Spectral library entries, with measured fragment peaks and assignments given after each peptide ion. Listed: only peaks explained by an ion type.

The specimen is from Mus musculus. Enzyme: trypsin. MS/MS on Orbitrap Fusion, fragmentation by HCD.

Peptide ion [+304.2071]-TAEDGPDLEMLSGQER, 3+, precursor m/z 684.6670
{101.071, 59} imm. Q
{102.055, 63} imm. E
{104.053, 70} imm. M
{155.081, 51} internal-GP
{158.093, 52} y1-17
{175.119, 267} y1
{185.092, 52} internal-PD-28
{186.087, 30} internal-GQ
{201.124, 74} internal-LS
{213.087, 473} internal-PD
{243.134, 130} internal-LE
{261.089, 46} internal-EM
{270.108, 246} internal-DGP
{287.135, 66} y2-17
{304.162, 58} y2
{305.215, 98} cleaved tag
{326.172, 55} internal-PDL
{385.136, 112} internal-DGPD
{406.263, 161} b1
{432.221, 54} y3
{459.290, 43} b2-18
{472.216, 43} y4-17
{477.300, 257} b2
{489.242, 467} y4
{558.261, 68} y5-18
{559.246, 52} y5-17
{576.275, 920} y5
{578.350, 46} a3
{606.344, 487} b3
{671.346, 51} y6-18
{689.359, 619} y6
{703.365, 41} b4-18
{721.370, 612} b4
{760.380, 129} b5-18
{778.392, 699} b5
{820.399, 776} y7
{931.431, 124} y8-18
{949.442, 602} y8
{972.461, 263} b7-18
{990.471, 1000} b7
{1062.526, 182} y9
{1103.551, 56} b8
{1177.555, 132} y10
{1214.596, 40} b9-18
{1232.600, 137} b9
{1363.650, 37} b10
Confidence: 99%

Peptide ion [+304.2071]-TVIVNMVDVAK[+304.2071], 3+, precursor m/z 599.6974
{104.053, 210} imm. M
{305.215, 109} cleaved tag
{345.160, 34} internal-VNM
{346.144, 44} internal-MVD
{406.263, 54} b1
{451.322, 1000} y1
{477.338, 31} a2
{487.324, 34} b2-18
{504.349, 42} y2-18
{505.332, 237} b2
{522.359, 320} y2
{618.416, 430} b3
{621.427, 87} y3
{717.485, 273} b4
{736.454, 164} y4
{831.528, 332} b5
{962.569, 67} b6
Confidence: 99%